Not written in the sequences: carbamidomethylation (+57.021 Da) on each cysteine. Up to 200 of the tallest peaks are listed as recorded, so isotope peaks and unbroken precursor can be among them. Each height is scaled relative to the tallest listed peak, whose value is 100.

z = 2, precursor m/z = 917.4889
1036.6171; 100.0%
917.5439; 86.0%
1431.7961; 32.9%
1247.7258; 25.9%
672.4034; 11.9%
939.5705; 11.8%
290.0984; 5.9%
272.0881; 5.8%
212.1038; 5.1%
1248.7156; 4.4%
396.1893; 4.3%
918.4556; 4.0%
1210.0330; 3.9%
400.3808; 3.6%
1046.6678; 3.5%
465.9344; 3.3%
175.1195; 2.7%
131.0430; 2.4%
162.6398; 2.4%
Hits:
  SDSLPSPNPPAVPTLVSR (strong)
Molecular formula: C80H132N22O27
Monoisotopic mass: 1832.9632 Da
Precursor error: +0.0 ppm
Explained intensity: 64%
Backbone bonds with an ion: 7 of 17
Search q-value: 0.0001
Measured neutral mass: 1832.963 Da
Order not fixed by the main ion series: S1-S3, P5-S6, P7-N8, P10-V12, P13-S17
Annotated peaks: 1036.6171 (y10) | 1431.7961 (y14) | 1247.7258 (y12) | 672.4034 (y6) | 939.5705 (y9) | 290.0984 (b3) | 272.0881 (b3-H2O) | 212.1038 (int(PN)) | 396.1893 (int(PSPN)) | 175.1195 (y1)

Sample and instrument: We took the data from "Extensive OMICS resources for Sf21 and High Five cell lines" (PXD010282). Organisms in this study: Spodoptera frugiperda and Trichoplusia ni. Sample details: strain: High Five; material: cells; extract: tryptic peptides, high pH reversed-phase prefractionated; method: MaxQuant Andromeda peak list, HCD FTMS. Digestion enzyme: trypsin. Where isotope peaks gave a fragment's charge, it was converted to its singly charged m/z.